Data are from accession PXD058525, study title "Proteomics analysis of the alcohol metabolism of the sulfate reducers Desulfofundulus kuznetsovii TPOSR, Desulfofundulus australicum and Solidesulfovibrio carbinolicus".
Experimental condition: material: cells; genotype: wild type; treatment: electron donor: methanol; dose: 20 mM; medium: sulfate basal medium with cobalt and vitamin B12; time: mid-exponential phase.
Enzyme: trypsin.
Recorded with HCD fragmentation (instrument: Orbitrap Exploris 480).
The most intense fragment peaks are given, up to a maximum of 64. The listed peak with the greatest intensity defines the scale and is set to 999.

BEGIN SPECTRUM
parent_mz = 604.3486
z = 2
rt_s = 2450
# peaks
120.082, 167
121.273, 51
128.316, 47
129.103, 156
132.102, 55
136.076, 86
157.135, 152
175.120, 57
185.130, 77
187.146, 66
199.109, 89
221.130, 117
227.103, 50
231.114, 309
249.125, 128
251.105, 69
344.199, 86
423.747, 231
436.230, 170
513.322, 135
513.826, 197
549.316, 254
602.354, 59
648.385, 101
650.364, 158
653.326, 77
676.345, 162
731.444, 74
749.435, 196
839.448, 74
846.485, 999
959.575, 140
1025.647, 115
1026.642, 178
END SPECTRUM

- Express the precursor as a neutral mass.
  With 1.00728 as the proton mass, (m/z − 1.00728) × 2 = 1206.683 Da.

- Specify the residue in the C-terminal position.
  Arginine, written R.

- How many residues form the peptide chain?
  The peptide has 11 residues.

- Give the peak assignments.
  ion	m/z
y8	846.485
b2-H2O	231.114
y5	549.316
y8 2+	423.747
y7	749.435
y4	436.230
immonium F	120.082
y9	959.575
b2	249.125
a2	221.130
y6	648.385
internal-PT	199.109
b3-H2O	344.199
y1	175.120

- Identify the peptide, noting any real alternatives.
  FTLPTVIGFGR
Confidence: 0.99
Other possibilities: none close

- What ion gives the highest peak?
  m/z 846.485 = y8; the last 8 residues (PTVIGFGR), charge 1+.

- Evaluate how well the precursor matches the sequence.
  Theoretical m/z 604.3453; mass error +5.4 ppm.